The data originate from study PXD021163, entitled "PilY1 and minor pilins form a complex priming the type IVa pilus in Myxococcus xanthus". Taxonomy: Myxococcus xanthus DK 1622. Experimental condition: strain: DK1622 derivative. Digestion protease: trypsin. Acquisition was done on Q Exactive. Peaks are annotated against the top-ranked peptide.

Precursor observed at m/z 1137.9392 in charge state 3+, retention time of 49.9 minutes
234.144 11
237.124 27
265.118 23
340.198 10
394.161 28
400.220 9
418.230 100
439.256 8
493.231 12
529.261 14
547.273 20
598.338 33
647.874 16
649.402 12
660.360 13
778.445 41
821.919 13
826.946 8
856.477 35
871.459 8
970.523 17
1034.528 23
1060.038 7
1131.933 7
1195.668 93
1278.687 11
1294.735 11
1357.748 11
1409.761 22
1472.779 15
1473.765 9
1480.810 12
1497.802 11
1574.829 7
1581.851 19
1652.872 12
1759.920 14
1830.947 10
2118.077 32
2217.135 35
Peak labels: y2 234.144 | a2 237.124 | b2 265.118 | internal PKN 340.198 | b3 394.161 | y4-H2O 400.220 | y4 418.230 | internal PLLD 439.256 | b4 493.231 | y5-H2O 529.261 | y5 547.273 | y11++ 598.338 | y12++ 647.874 | internal PKNPVL 649.402 | y6 660.360 | b15-H2O++ 821.919 | y16++ 826.946 | y8 856.477 | b16-H2O++ 871.459 | y9 970.523 | b9 1034.528 | p-H2O+++ 1131.933 | y11 1195.668 | b24++ 1278.687 | y12 1294.735 | b12 1357.748 | y13 1409.761 | b13 1472.779 | y14 1480.810 | b28++ 1497.802 | y15 1581.851 | y16 1652.872 | b16 1759.920 | b17 1830.947 | b20 2118.077 | b21 2217.135
Best match: TYEVTGNLRPLLDTSVATADVPKNPVLEPSSK
Certainty: firm
Molecular formula: C150H247N39O51 | Precursor error: +0.7 ppm | Bond coverage: 18 of 31 | Stretches of unproven order: T1-Y2, T5-R9, P10-L12, T14-V16, P22-K23, P25-V26, P29-S30, S31-K32